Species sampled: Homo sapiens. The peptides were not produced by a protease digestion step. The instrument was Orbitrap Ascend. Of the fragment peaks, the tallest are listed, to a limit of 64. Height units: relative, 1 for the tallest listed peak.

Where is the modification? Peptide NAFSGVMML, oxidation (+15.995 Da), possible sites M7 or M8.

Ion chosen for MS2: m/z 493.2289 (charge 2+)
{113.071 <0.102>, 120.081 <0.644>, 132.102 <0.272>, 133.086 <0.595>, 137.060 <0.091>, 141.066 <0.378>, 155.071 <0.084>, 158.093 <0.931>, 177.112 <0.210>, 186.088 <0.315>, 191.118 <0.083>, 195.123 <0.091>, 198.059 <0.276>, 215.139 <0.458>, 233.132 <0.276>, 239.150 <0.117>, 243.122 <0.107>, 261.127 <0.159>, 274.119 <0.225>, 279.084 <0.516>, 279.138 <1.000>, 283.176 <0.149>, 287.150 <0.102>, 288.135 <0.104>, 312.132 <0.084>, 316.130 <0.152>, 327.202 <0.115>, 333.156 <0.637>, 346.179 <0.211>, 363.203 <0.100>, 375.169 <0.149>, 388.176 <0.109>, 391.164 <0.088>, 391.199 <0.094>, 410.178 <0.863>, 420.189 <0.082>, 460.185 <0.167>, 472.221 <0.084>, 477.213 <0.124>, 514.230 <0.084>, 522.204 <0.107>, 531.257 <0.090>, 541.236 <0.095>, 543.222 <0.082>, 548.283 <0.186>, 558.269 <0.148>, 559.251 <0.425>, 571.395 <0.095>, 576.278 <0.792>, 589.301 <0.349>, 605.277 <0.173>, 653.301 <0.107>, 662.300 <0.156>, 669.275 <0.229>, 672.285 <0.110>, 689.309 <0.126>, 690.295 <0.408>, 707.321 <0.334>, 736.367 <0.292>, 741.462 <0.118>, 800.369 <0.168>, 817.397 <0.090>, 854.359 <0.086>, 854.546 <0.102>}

The fragment evidence, y2 at 279.138 and b7 at 707.321, agrees with M8 but not with M7. The peptide is NAFSGVMM(ox)L, with the modification on M8.

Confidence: 99%
Matched peaks:
120.081 imm. F
132.102 y1
158.093 a2
186.088 b2
215.139 y2-CH4SO
261.127 y2-H2O
279.084 int(MM(ox))
279.138 y2
316.130 b3-NH3
333.156 b3
346.179 y3-CH4SO
375.169 int(SGVM)
391.199 int(FSGV)
410.178 y3
420.189 b4
460.185 b5-NH3
477.213 b5
548.283 a6
558.269 b6-H2O
559.251 b6-NH3
576.278 b6
589.301 y6-CH4SO
653.301 y6
689.309 b7-H2O
690.295 b7-NH3
707.321 b7
736.367 y7-CH4SO
800.369 y7
854.359 b8